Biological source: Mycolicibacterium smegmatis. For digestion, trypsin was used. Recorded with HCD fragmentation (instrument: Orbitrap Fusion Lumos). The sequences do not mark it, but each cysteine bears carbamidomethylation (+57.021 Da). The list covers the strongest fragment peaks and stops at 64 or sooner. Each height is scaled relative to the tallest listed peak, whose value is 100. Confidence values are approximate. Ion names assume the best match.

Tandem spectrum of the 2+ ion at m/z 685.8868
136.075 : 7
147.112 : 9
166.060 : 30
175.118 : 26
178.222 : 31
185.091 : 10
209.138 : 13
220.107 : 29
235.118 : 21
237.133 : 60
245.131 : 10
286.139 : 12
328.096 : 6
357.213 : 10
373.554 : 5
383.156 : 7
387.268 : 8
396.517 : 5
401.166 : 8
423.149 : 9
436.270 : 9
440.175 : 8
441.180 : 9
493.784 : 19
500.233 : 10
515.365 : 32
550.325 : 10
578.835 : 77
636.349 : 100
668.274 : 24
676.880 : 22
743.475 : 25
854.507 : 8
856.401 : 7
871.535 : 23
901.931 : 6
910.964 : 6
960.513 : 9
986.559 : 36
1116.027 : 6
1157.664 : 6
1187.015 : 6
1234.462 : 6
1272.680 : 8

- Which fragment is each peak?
  - y11++, 636.349
- y10++, 578.835
- y8+, 986.559
- y4+, 515.365
- y1+, 175.118
- y6+, 743.475
- y7+, 871.535
- p-H2O++, 676.880
- y8++, 493.784
- internal N[+0.9840]GL, 286.139
- y9++, 550.325
- b5+, 500.233
- internal LDK, 357.213
- y7++, 436.270
- y3+, 387.268
- internal N[+0.9840]GLD, 401.166
- y7-NH3+, 854.507
- b8+, 856.401

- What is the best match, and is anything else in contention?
  VN[+0.9840]GLDQLDKLVR
Confidence in the match: very strong

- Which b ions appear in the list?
  b5 and b8.

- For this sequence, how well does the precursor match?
  That is an error of +1.8 ppm, since the calculated m/z is 685.8855.